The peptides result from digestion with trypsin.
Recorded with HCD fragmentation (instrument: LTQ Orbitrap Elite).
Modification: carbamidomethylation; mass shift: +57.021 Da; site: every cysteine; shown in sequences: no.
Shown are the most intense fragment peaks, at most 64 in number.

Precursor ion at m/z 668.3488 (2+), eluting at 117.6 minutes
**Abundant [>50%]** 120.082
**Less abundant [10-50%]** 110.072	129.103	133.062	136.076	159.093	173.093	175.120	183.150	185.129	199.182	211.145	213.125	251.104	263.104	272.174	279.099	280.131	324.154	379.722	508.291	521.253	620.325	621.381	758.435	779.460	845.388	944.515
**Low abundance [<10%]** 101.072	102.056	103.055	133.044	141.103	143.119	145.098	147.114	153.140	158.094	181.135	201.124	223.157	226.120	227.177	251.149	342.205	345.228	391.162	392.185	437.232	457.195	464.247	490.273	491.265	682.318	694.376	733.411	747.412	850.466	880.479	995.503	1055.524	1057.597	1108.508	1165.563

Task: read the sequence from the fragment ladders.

With a charge of 2+, the precursor at m/z 668.3488 amounts to 1334.683 Da as a neutral molecule.

y series, C-terminal end first, starting from the mass of water plus a proton (19.018):
y1 175.120: +156.102 = R
y3 345.228: +170.108 = a gap, perhaps A + V, or G + L/I
y4 508.291: +163.063 = Y
y5 621.381: +113.090 = L/I
y6 758.435: +137.054 = H
y7 944.515: +186.080 = W
y8 1057.597: +113.082 = L/I
Delta mass, final y ion to intact peptide (MH+): 278.09 = a gap, perhaps D + Y, or F + M, or M + M(+15.99)

b series, N-terminal residue first, counted from a proton (1.007):
b2 279.099: +278.092 = a gap, perhaps D + Y, or F + M, or M + M(+15.99)
b3 392.185: +113.086 = L/I

The steps fix <gap 278.092>LWHLY<gap 170.108>R, where a mass stands for residues that they leave open. Leu and Ile weigh the same, so both are written L.

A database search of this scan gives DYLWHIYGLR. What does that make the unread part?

- DY: calculated 278.090, observed 278.092
- GL: calculated 170.106, observed 170.108
Whole peptide: calculated 1334.677 Da, measured 1334.683.

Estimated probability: 0.99
Annotated peaks:
110.072  immonium H
136.076  immonium Y
158.094  y1-NH3
159.093  immonium W
175.120  y1
251.104  a2
279.099  b2
345.228  y3
379.722  y6++
392.185  b3
437.232  int. LWH
464.247  y7-NH3++
491.265  y4-NH3
508.291  y4
621.381  y5
758.435  y6
944.515  y7
1057.597  y8